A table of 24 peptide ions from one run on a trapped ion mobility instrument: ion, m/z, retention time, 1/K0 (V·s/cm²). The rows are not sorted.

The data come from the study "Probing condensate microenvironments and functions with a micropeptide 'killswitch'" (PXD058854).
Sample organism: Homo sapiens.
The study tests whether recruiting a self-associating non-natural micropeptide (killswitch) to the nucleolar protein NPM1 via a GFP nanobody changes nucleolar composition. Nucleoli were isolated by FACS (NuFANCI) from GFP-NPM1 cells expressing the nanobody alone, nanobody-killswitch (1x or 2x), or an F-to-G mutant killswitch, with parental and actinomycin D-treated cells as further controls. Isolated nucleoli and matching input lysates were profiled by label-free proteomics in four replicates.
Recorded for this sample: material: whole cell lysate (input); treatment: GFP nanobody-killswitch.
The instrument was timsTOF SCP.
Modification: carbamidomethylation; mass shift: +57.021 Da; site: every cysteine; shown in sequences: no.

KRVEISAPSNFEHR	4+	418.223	18.6	0.747
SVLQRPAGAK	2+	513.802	12.7	0.856
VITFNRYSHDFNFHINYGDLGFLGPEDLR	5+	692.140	53.3	0.981
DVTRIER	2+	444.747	12.6	0.809
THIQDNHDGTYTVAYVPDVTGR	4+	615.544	31.2	0.926
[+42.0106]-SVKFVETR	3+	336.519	20.9	0.677
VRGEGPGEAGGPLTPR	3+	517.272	18.2	0.829
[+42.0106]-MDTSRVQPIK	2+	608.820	25.3	0.943
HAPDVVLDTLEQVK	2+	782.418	40.7	1.068
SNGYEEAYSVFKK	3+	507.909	29.6	0.793
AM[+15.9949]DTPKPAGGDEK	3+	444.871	10.9	0.797
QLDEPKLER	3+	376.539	18.5	0.760
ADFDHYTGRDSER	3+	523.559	14.4	0.802
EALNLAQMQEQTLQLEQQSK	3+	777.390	44.0	1.005
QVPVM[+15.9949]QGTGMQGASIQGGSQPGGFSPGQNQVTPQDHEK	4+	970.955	34.2	1.098
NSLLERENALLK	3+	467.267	32.2	0.769
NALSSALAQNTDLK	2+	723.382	33.9	1.060
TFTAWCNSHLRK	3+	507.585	21.9	0.774
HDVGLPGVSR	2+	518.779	21.6	0.860
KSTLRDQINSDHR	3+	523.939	11.5	0.800
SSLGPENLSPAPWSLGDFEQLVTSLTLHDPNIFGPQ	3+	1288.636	64.6	1.205
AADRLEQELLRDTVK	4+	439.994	35.0	0.738
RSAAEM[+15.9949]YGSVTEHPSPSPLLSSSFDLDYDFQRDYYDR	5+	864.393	46.7	1.073
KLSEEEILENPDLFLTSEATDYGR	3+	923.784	50.8	1.011